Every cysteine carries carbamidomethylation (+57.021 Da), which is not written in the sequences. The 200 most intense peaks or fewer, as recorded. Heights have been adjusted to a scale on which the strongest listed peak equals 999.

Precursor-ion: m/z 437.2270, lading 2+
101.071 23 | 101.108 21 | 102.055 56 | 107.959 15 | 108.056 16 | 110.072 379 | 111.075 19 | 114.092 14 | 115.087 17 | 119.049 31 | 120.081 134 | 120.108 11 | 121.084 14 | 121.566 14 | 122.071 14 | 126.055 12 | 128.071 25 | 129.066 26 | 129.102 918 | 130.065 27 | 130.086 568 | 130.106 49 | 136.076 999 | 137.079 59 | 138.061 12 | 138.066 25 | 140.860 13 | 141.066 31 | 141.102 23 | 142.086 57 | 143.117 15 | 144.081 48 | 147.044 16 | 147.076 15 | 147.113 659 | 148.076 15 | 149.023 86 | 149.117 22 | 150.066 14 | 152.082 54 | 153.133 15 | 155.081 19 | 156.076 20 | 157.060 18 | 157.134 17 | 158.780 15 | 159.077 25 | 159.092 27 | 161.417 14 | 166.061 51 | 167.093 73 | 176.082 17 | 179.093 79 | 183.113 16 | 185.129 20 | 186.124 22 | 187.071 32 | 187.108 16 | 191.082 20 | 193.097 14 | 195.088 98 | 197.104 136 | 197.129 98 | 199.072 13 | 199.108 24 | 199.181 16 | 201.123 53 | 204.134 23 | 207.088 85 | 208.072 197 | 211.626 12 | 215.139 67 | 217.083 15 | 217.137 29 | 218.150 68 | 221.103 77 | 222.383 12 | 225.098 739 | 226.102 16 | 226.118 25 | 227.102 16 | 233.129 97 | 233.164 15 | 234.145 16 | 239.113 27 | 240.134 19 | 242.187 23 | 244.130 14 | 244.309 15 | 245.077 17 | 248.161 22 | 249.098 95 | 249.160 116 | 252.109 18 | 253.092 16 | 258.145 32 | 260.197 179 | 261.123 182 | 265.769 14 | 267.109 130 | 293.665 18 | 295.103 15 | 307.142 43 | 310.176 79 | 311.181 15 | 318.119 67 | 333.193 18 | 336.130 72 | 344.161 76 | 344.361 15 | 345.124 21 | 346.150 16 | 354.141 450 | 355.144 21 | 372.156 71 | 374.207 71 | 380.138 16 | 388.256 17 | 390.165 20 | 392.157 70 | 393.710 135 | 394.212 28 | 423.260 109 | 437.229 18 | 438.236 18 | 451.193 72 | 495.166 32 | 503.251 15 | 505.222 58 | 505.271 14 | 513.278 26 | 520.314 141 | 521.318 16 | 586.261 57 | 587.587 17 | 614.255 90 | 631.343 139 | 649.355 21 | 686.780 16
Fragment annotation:
- 147.113: y1 +K
- 260.197: y2 +L
- 423.260: y3 +Y
- 520.314: y4 +P
- 649.355: y5 +E
- 393.710: y6++ +H
- 225.098: b2 +SH
- 354.141: b3 +E
- 451.193: b4 +P
- 614.255: b5 +Y
- 129.102: y1-H2O
- 130.086: y1-NH3
- 242.187: y2-H2O
- 631.343: y5-H2O
- 207.088: b2-H2O
- 336.130: b3-H2O
- 197.104: a2
- 586.261: a5
- 437.229: parent++
- 199.108: int(EP-CO)
- 227.102: int(EP)
- 233.129: int(PY-CO)
- 239.113: int(HE-CO)
- 249.098: int(HE-H2O)
- 261.123: int(PY)
- 267.109: int(HE)
- 372.156: int(EPY-H2O)
- 374.207: int(PYL)
- 390.165: int(EPY)
- 503.251: int(EPYL)
- 101.108: K immonium
- 102.055: E immonium
- 110.072: H immonium
- 136.076: Y immonium
- 111.075: H immonium isotope
- 130.106: y1-H2O isotope
- 137.079: Y immonium isotope
- 226.102: b2 isotope
- 355.144: b3 isotope
- 394.212: y6++ isotope
- 521.318: y4 isotope
Possible peptides:
- SHEPYLK (0.99)
PTMs: none
Molecular formula: C40H60N10O12
Precursor error: +0.3 ppm
Bonds covered: 6 of 6
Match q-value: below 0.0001
Source protein: Hormone-sensitive lipase (Lipe, P54310)
Protein positions: 360-366
Organism: Mus musculus
Residues whose order the peaks leave open: none

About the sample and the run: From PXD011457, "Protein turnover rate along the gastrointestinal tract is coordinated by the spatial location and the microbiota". The biological material was derived from Mus musculus. Sample details: fraction: SAX fraction pH 3. The proteins were cleaved with trypsin. Tandem mass spectra were obtained by HCD.